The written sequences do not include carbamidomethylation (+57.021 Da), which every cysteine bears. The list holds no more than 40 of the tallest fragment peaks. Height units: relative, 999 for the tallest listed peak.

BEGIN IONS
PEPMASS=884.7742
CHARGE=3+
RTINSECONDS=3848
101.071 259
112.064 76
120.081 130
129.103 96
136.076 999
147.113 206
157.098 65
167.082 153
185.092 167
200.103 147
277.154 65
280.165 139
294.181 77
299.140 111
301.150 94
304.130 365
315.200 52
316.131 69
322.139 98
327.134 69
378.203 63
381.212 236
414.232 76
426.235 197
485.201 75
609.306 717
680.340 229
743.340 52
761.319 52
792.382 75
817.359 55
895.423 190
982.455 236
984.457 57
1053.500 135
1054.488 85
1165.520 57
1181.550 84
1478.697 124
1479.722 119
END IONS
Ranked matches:
1) ASYYYLTAQLPSIQASSQAPMSFK | 90%
PTMs: none; Calculated mass: 2651.2941 Da; Precursor mass error: +2.5 ppm; Backbone bonds with an ion: 11 of 23; Neutral mass: 2651.301 Da
Interpreted peaks: [(136.08, "Imm-Y"), (609.31, "y5"), (304.13, "b3-H2O"), (101.07, "Imm-Q"), (381.21, "y3"), (982.46, "y9"), (680.34, "y6"), (147.11, "y1"), (426.24, "int(QLPS)"), (895.42, "y8"), (185.09, "int(PS)"), (167.08, "int(PS-H2O)"), (200.10, "int(AQ)"), (1053.50, "y10"), (120.08, "Imm-F"), (299.14, "int(YY-CO)"), (322.14, "b3"), (129.10, "y1-H2O"), (301.15, "int(TAQ)"), (1181.55, "y11"), (294.18, "y2"), (414.23, "int(LTAQ)"), (485.20, "b4"), (327.13, "int(YY)"), (316.13, "int(PMS)"), (277.15, "y2-NH3"), (157.10, "int(PS-CO)"), (378.20, "int(YLT)"), (743.34, "b6-H2O")]

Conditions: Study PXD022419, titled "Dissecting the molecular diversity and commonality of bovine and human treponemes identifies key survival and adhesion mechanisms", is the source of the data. Sample details: organism: Treponema pedis; material: cell pellet. Digestion of the proteins employed trypsin. The instrument was Q Exactive.